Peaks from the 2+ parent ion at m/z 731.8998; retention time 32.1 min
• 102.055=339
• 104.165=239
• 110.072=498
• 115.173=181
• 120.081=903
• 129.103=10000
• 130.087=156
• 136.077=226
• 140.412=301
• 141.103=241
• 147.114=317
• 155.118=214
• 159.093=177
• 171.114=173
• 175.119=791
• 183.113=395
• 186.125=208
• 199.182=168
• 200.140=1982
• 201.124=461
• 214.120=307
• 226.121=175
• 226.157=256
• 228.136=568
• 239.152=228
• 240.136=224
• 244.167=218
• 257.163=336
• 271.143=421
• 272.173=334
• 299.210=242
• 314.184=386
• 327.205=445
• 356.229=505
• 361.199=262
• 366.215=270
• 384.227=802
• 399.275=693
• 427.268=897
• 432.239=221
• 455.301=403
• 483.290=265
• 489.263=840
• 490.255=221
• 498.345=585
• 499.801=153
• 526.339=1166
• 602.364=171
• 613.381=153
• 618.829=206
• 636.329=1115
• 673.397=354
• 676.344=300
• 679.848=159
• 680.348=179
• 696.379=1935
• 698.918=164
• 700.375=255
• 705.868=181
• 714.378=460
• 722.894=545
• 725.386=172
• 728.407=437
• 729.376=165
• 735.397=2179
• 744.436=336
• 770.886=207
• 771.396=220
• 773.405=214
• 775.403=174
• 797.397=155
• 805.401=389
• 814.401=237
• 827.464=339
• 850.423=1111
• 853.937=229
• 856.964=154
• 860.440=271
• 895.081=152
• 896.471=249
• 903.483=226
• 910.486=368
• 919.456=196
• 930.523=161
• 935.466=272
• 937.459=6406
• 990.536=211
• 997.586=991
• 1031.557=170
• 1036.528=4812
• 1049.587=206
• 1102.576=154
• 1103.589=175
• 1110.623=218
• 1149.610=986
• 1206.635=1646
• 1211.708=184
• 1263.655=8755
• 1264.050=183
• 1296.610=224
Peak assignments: 120.081 is Imm-F, 159.093 is Imm-W, 171.114 is int GL, 175.119 is y1, 183.113 is b2-NH3, 186.125 is int KG, 200.140 is b2, 228.136 is int GGL, 239.152 is b3-H2O, 240.136 is b3-NH3, 257.163 is b3, 314.184 is b4, 327.205 is int GGLV, 356.229 is int KGGL, 361.199 is y2, 399.275 is a5, 427.268 is b5, 432.239 is y3, 489.263 is y4, 498.345 is a6, 526.339 is b6, 636.329 is y5, 696.379 is y13 2+, 722.894 is precursor-H2O 2+, 728.407 is b8, 735.397 is y6, 827.464 is b9, 850.423 is y7, 919.456 is y8-H2O, 937.459 is y8, 1031.557 is b11, 1036.528 is y9, 1149.610 is y10, 1206.635 is y11, 1263.655 is y12
Call: AKGGLVSDVFGAWR
Estimated probability: 0.99
Could also be: none in contention
Mods: none | Protein match: Protein FixC (DEACI_2543, A0A8S0VXG4) | Residues: 414-427 | Order not shown by the fragments: none

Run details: The sample was taken from Acididesulfobacillus acetoxydans. Experimental condition: strain: DSM 29876; material: cells; medium: anoxic basal medium with glycerol and yeast extract; time: mid-exponential phase; treatment: sulfate as electron acceptor (20 mM sulfate). Digest: trypsin. The instrument was Orbitrap Exploris 480, and the fragmentation method was HCD.